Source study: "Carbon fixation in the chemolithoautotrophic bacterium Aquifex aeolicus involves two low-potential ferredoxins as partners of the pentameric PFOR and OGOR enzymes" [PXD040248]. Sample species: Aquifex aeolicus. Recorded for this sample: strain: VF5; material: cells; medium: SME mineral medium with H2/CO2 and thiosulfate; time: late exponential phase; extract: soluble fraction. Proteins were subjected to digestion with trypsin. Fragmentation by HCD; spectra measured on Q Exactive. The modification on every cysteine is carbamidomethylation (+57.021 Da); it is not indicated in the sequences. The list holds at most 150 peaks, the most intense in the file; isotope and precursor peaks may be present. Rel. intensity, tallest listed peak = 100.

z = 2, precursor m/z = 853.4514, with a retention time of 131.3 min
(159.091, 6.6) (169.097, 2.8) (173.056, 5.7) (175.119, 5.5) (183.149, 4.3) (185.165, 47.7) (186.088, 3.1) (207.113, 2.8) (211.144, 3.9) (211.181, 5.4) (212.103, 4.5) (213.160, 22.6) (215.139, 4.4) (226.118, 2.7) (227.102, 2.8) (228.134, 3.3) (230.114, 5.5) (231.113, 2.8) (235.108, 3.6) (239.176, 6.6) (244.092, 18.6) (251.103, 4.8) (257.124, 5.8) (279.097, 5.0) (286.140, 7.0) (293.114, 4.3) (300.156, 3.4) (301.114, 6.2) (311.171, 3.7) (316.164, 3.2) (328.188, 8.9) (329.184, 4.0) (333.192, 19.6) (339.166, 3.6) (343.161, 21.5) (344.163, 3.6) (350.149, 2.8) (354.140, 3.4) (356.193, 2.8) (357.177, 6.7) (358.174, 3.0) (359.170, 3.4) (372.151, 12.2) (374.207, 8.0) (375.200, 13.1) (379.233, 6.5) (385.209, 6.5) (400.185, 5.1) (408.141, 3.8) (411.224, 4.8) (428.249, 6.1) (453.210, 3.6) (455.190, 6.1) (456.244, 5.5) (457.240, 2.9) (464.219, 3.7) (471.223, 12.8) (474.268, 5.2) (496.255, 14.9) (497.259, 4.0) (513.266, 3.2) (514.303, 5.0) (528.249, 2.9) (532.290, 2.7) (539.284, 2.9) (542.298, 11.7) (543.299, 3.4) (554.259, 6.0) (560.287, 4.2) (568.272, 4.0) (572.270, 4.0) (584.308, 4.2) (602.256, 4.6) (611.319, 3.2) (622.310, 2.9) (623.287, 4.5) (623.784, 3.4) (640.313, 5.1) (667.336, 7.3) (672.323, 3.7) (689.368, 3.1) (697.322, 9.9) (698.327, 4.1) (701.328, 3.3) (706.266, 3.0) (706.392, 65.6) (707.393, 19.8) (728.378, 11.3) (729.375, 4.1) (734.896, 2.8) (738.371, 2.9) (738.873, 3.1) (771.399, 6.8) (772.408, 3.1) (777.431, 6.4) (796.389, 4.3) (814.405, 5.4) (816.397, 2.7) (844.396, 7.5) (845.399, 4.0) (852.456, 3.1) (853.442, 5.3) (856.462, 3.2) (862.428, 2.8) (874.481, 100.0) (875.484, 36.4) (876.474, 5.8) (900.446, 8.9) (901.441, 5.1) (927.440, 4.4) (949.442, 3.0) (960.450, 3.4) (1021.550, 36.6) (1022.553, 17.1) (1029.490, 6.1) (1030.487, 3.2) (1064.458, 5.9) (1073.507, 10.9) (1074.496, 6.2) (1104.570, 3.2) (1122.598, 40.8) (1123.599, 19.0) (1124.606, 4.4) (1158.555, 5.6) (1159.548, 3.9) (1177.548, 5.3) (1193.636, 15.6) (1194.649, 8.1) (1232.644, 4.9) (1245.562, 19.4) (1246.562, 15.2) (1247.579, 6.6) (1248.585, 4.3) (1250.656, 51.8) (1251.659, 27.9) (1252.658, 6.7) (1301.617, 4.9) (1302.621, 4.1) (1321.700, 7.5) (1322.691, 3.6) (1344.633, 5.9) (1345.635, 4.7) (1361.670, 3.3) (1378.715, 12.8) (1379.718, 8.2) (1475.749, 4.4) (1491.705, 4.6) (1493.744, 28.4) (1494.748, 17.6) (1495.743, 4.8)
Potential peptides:
* VIN(deam)GAGATFPAPLYWK (firm)
Mods: deamidation on N3
Molecular formula: C83H120N18O21
Calculated mass: 1704.8875 Da
Intensity explained: 65%
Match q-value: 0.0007
Protein's organism: Aquifex aeolicus
Observed mass: 1704.888 Da
Residues whose order the peaks leave open: V1-I2, P12-L13, W15-K16
Annotated peaks: y7+ at 874.481 | y5+ at 706.392 | y11+ at 1250.656 | a2+ at 185.165 | y9+ at 1122.598 | y8+ at 1021.550 | y7+ 13C at 875.484 | y14+ at 1493.744 | y11+ 13C at 1251.659 | b2+ at 213.160 | y5+ 13C at 707.393 | y2+ at 333.192 | y9+ 13C at 1123.599 | internal N(deam)GA at 244.092 | y14+ 13C at 1494.748 | y8+ 13C at 1022.553 | y10+ at 1193.636 | y3+ at 496.255 | y13+ at 1378.715 | internal PAPLY at 542.298 | internal PAPLYW at 728.378 | b3+ at 328.188 | y13+ 13C at 1379.718 | y10+ 13C at 1194.649 | internal PLY at 374.207 | y12+ at 1321.700 | b8-H2O+ at 667.336 | internal IN(deam)G at 286.140 | internal IN(deam)GA at 357.177 | y11+ 13C2 at 1252.658 | W immonium at 159.091 | internal PAPL at 379.233 | b4+ at 385.209 | y6+ at 777.431 | internal N(deam)GAG at 301.114 | a5+ at 428.249 | internal GAGA at 257.124 | internal N(deam)G at 173.056 | b5+ at 456.244 | internal GAT at 230.114 | b9-H2O+ at 814.405 | y11-H2O+ at 1232.644 | y14+ 13C2 at 1495.743 | internal GAT-H2O at 212.103 | y9+ 13C2 at 1124.606 | internal PL-CO at 183.149 | b7+ at 584.308 | internal PLYW at 560.287 | internal PAPLYW 13C at 729.375 | y3+ 13C at 497.259 | internal PL at 211.144 | internal PAPLY 13C at 543.299 | y2-NH3+ at 316.164 | b6+ at 513.266 | y5-NH3+ at 689.368 | internal GAG at 186.088 | y14-H2O++ 13C at 738.873 | y14-H2O++ at 738.371 | internal PA at 169.097 | internal YW at 350.149